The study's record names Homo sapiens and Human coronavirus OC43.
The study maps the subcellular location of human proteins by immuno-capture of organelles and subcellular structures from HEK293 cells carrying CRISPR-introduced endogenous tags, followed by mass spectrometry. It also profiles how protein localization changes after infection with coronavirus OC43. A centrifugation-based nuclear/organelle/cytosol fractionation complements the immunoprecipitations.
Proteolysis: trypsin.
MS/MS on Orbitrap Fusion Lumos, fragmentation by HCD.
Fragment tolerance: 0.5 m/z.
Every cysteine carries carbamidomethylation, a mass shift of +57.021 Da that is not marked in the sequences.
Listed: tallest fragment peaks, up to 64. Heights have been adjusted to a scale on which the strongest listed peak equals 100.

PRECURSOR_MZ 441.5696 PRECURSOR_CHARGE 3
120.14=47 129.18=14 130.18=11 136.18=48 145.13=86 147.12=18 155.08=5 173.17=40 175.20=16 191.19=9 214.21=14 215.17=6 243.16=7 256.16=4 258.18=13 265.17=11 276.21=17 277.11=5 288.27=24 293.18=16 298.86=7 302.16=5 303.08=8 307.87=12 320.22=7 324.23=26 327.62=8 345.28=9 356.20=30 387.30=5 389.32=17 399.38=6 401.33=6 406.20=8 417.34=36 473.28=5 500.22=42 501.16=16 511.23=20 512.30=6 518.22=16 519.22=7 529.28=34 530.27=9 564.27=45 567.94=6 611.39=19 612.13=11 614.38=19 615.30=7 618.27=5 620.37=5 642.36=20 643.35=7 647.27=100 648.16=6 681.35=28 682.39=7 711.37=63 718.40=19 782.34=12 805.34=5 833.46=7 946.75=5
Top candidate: TSRPSIYELEK - confident
Formula: C58H95N15O20 | Monoisotopic mass: 1321.6878 Da | Precursor error: -0.6 ppm | Intensity explained: 31% | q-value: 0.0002 | From protein: Mitogen-activated protein kinase kinase kinase 21 (MAP3K21, Q5TCX8) | Residues: 1022-1032 | Neutral mass: 1321.687 Da | Stretches of unproven order: P4-S5
Annotated peaks: 129.18 [y1-H2O] | 136.18 [imm. Y] | 147.12 [y1] | 173.17 [b3++] | 256.16 [b5-H2O++] | 258.18 [y2-H2O] | 265.17 [b5++] | 276.21 [y2] | 345.28 [b3] | 389.32 [y3] | 511.23 [b5-H2O] | 518.22 [y4] | 529.28 [b5] | 530.27 [b5 13C] | 567.94 [y9++] | 611.39 [y10++] | 642.36 [b6] | 643.35 [b6 13C] | 681.35 [y5] | 682.39 [y5 13C] | 805.34 [b7]